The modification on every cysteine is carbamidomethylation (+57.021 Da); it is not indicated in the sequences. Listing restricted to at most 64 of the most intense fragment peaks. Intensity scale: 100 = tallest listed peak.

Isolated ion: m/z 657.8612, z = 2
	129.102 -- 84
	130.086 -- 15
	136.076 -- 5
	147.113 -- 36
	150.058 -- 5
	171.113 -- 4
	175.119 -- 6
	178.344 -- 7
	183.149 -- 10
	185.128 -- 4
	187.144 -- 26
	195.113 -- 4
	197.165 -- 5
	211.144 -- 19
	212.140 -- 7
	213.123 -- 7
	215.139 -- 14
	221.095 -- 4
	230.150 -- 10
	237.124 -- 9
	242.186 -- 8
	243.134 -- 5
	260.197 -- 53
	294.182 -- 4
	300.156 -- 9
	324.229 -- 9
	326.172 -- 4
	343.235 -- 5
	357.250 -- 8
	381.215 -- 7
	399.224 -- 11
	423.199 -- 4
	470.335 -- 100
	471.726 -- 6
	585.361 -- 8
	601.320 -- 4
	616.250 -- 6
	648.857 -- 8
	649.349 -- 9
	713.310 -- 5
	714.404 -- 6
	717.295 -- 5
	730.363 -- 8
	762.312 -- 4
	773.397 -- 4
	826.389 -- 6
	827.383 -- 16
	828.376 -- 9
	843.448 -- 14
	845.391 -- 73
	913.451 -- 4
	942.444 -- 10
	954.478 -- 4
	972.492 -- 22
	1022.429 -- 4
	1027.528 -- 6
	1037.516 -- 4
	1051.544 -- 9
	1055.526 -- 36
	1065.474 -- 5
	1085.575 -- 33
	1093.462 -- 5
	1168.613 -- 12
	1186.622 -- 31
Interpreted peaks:
147.11,y1 +K
260.20,y2 +I
470.34,y4 +PI
585.36,y5 +D
714.40,y6 +E
843.45,y7 +E
972.49,y8 +E
1085.58,y9 +L
1186.62,y10 +T
230.15,b2 +KT
343.24,b3 +L
601.32,b5 +EE
730.36,b6 +E
845.39,b7 +D
423.20,b7(2+)
942.44,b8 +P
471.73,b8(2+)
1055.53,b9 +I
1168.61,b10 +I
129.10,y1-18
130.09,y1-17
242.19,y2-18
954.48,y8-18
212.14,b2-18
213.12,b2-17
827.38,b7-18
1037.52,b9-18
1027.53,a9
648.86,parent-18(2+)
649.35,parent-17(2+)
183.15,PI-28 internal
187.14,TL-28 internal
211.14,PI internal
215.14,TL internal
243.13,LE internal
324.23,PII internal
326.17,DPI internal
Suggested sequence: KTLEEEDPIIK, 99%
Modifications: none | Elemental formula: C58H99N13O21 | Calculated mass: 1313.7078 Da | Bond coverage: 10 of 10 | Neutral mass: 1313.708 Da

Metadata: The specimen is from Arabidopsis thaliana. Experimental condition: material: whole seedlings; time: 11 days old. Proteolytic enzyme: trypsin. Fragmentation: HCD; instrument: Orbitrap Fusion Lumos.